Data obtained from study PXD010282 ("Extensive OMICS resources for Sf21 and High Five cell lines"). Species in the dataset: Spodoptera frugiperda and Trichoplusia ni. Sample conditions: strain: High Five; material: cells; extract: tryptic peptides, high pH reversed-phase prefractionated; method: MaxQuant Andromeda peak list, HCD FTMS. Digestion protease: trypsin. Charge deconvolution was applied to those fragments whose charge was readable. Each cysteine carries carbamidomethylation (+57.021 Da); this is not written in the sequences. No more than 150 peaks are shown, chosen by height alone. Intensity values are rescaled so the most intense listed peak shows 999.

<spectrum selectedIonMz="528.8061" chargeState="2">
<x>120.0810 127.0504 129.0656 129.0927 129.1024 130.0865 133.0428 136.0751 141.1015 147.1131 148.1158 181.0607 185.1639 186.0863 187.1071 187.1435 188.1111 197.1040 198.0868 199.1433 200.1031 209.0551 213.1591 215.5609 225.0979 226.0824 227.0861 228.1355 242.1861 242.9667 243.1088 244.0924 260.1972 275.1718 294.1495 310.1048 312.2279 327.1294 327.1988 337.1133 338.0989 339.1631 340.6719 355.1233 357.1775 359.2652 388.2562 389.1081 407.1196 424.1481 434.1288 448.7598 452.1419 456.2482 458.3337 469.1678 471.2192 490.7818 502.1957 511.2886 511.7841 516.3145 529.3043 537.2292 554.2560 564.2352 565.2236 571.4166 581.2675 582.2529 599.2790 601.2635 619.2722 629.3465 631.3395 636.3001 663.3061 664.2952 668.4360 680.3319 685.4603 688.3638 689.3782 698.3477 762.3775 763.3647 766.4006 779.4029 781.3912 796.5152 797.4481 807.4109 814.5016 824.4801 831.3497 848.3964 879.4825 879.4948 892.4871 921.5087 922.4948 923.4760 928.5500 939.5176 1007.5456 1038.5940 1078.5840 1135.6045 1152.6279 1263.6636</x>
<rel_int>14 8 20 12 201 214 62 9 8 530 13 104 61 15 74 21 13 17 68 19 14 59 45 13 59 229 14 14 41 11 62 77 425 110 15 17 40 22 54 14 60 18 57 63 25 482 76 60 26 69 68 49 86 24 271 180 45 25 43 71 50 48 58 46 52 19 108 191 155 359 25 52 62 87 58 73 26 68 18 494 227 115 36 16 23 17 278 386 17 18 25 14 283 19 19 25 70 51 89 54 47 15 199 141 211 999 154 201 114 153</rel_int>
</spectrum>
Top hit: QNENLVVIK
Conf.: firm
Alternative assignments: -
Theoretical neutral mass: 1055.5975 Da | Cleavages seen: 8 of 8 | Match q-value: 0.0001 | Precursor neutral mass: 1055.598 Da
Identified fragments: 129.1024 = y1-18, 130.0865 = y1-17, 147.1131 = y1, 148.1158 = y1 isotope, 185.1639 = int. LV-28, 199.1433 = int. VV, 213.1591 = int. LV, 225.0979 = b2-18, 226.0824 = b2-17, 227.0861 = b2-17 isotope, 228.1355 = int. NL, 242.1861 = y2-18, 243.1088 = b2, 244.0924 = int. NE, 260.1972 = y2, 312.2279 = int. LVV, 355.1233 = b3-17, 357.1775 = int. ENL, 359.2652 = y3, 456.2482 = int. ENLV, 458.3337 = y4, 469.1678 = b4-17, 471.2192 = int. NENL, 571.4166 = y5, 581.2675 = b5-18, 582.2529 = b5-17, 599.2790 = b5, 668.4360 = y6-17, 680.3319 = b6-18, 685.4603 = y6, 698.3477 = b6, 779.4029 = b7-18, 814.5016 = y7, 892.4871 = b8-18, 928.5500 = y8